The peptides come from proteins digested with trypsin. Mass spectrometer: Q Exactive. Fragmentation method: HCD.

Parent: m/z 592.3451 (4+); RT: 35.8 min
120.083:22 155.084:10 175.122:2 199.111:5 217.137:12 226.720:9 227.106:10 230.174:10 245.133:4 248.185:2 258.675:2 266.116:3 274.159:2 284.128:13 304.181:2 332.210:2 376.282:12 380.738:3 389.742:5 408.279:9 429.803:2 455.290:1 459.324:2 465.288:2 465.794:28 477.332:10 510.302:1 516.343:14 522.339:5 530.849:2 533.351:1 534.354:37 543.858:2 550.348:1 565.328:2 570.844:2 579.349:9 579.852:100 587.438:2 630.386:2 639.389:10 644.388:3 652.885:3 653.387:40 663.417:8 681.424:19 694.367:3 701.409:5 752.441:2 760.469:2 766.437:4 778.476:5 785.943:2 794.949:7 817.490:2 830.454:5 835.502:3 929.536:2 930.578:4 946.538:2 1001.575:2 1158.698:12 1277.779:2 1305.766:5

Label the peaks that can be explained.
376.28,y1
477.33,y2
534.35,y3
681.42,y4
778.48,y5
389.74,y5++
835.50,y6
587.44,b1
408.28,b3++
930.58,b4
465.79,b4++
522.34,b5++
1158.70,b6
579.85,b6++
1305.77,b7
653.39,b7++
766.44,b9++
794.95,b10++
459.32,y2-H2O
516.34,y3-H2O
258.68,y3-H2O++
663.42,y4-H2O
332.21,y4-H2O++
760.47,y5-H2O
380.74,y5-H2O++
817.49,y6-H2O
946.54,y7-H2O
570.84,b6-H2O++
644.39,b7-H2O++
785.94,b10-H2O++
1277.78,a7
155.08,internal GP
199.11,internal PE-CO
217.14,internal FP-CO
227.11,internal PE
245.13,internal FP
266.12,internal PEG-H2O
284.13,internal PEG
120.08,imm. F
230.17,tag ion

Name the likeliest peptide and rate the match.
1. [+229.1629]-K[+229.1629]LDDIDFPEGPFGTK[+229.1629], 0.99

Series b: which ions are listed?
b1, b3, b4, b5, b6, b7, b9 and b10.